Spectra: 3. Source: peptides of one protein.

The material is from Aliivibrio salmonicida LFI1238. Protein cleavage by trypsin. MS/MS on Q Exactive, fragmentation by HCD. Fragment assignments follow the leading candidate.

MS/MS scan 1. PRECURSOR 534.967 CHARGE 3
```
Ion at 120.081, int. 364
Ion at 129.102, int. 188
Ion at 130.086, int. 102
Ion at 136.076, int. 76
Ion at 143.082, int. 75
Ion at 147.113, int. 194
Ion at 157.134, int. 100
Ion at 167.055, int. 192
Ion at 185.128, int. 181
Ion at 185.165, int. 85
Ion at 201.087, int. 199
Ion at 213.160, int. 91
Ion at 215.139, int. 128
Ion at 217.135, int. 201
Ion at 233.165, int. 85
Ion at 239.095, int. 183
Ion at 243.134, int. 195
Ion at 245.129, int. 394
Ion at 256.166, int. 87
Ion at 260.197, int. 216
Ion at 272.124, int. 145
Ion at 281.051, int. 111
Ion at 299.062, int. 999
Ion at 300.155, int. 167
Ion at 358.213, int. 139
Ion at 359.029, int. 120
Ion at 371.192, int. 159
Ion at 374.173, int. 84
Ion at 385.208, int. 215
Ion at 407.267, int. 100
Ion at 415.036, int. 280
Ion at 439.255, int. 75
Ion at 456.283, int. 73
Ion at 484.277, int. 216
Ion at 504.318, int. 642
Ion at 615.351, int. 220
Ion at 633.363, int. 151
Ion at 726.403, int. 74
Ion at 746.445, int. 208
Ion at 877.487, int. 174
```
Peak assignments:
147.113 y(1)
260.197 y(2)
407.267 y(3)
504.318 y(4)
633.363 y(5)
746.445 y(6)
877.487 y(7)
185.128 b(2)
256.166 b(3)
385.208 b(4)
484.277 b(5)
726.403 b(7)
129.102 y(1)-H2O
130.086 y(1)-NH3
615.351 y(5)-H2O
157.134 a(2)
456.283 a(5)
143.082 int. AA
185.165 int. VL-CO
201.087 int. AE
213.160 int. VL
215.139 int. LE-CO
217.135 int. PF-CO
243.134 int. LE
245.129 int. PF
272.124 int. AAE
300.155 int. AEV
358.213 int. PFI
371.192 int. AAEV
374.173 int. LEM
120.081 imm. F
Call: LAAEVLEMIEPFIK, probability 0.99

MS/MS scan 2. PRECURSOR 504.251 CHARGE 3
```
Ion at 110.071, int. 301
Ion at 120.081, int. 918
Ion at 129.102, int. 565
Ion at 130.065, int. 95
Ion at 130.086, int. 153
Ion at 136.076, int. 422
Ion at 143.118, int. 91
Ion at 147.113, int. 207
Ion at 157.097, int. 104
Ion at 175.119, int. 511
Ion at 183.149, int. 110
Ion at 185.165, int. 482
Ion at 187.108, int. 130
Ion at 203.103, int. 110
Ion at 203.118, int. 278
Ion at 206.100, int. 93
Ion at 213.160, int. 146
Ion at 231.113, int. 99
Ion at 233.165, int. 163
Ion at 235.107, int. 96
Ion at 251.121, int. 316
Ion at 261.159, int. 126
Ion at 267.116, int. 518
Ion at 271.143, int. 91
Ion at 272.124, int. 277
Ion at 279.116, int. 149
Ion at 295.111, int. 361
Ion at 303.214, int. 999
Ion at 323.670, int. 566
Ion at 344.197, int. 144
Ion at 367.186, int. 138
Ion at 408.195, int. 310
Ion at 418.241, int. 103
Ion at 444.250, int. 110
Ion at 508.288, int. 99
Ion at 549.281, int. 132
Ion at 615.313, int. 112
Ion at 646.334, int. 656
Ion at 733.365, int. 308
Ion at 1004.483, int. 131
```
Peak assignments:
175.119 y(1)
303.214 y(2)
418.241 y(3)
549.281 y(4)
646.334 y(5)
323.670 y(5)^2
733.365 y(6)
367.186 y(6)^2
1004.483 y(9)
295.111 b(2)
408.195 b(3)
231.113 b(2)-CH4SO
344.197 b(3)-CH4SO
615.313 b(6)-CH4SO
267.116 a(2)
129.102 int. VG-CO
157.097 int. VG
185.165 int. LV-CO
187.108 int. VS
213.160 int. LV
233.165 int. FL-CO
261.159 int. FL
272.124 int. VGD
120.081 imm. F
Call: M(ox)FLVGDVSPMDKR, probability 0.99

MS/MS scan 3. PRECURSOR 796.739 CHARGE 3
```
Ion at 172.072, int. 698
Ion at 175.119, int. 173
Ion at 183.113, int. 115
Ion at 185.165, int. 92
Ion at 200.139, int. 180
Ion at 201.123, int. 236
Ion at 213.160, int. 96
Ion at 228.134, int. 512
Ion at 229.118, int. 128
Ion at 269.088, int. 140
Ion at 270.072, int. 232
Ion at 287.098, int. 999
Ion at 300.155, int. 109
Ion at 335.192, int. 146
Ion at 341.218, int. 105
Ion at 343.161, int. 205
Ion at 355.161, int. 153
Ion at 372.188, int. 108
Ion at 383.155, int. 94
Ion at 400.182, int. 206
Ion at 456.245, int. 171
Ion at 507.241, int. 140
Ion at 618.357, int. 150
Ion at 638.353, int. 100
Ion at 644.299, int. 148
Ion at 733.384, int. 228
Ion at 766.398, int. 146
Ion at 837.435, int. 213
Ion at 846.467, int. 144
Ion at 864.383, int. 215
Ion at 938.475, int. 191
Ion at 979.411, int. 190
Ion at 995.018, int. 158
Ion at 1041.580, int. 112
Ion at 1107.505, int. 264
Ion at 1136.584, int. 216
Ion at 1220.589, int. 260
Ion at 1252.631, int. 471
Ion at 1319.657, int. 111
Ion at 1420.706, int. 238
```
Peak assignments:
335.192 y(3)
507.241 y(5)
644.299 y(6)
864.383 y(8)
979.411 y(9)
1107.505 y(10)
1220.589 y(11)
1319.657 y(12)
1420.706 y(13)
938.475 y(17)^2
995.018 y(18)^2
172.072 b(2)
287.098 b(3)
400.182 b(4)
269.088 b(3)-H2O
270.072 b(3)-NH3
383.155 b(4)-NH3
372.188 a(4)
183.113 int. TV-H2O
185.165 int. VI-CO
200.139 int. IN-CO
201.123 int. TV
213.160 int. VI
228.134 int. IN
229.118 int. DI
341.218 int. IIN
343.161 int. NLD
456.245 int. DIIN
Call: NGDIINLDITVIKDGYHGDTSK, probability 0.99

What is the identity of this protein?
Methionine aminopeptidase (map, B6EK58).

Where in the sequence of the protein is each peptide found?
LAAEVLEMIEPFIK (20-33), NGDIINLDITVIKDGYHGDTSK (100-121), MFLVGDVSPMDKR (122-134).

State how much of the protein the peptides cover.
18% of the protein: 49 of 275 residues.